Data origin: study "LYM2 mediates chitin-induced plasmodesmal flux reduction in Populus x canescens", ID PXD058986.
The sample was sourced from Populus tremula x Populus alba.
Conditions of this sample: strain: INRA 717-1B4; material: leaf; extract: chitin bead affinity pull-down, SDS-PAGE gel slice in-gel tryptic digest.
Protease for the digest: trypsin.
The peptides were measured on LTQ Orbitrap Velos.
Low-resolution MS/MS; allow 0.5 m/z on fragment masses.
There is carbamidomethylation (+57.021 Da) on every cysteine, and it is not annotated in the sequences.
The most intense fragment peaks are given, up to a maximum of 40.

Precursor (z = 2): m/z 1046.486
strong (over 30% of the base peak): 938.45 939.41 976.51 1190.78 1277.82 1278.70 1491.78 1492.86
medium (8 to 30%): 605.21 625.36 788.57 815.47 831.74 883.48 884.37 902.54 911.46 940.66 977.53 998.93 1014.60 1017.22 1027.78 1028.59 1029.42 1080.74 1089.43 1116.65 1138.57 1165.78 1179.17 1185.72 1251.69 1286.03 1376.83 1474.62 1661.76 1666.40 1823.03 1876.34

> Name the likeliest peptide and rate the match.
AQACGIDVSTISTYTDSFR (confidence 0.99)

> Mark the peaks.
y5 = 625.36, y6 = 788.57, b8 = 815.47, y15++ = 831.74, b9 = 902.54, y16++ = 911.46, y8 = 976.51, y8 iso1 = 977.53, y9 = 1089.43, b11 = 1116.65, b12-H2O = 1185.72, y10 = 1190.78, y11 = 1277.82, y11 iso1 = 1278.70, y12 = 1376.83, y13 = 1491.78, y13 iso1 = 1492.86, y15 = 1661.76

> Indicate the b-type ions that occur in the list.
b8, b9 and b11.

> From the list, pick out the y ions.
y5, y6, y8, y9, y10, y11, y12, y13, y15 and y16.

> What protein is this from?
Uncharacterized protein (D5086_012516, A0ACC4C2C8), residues 486 to 504 (not unique: other genes encoding it, 1).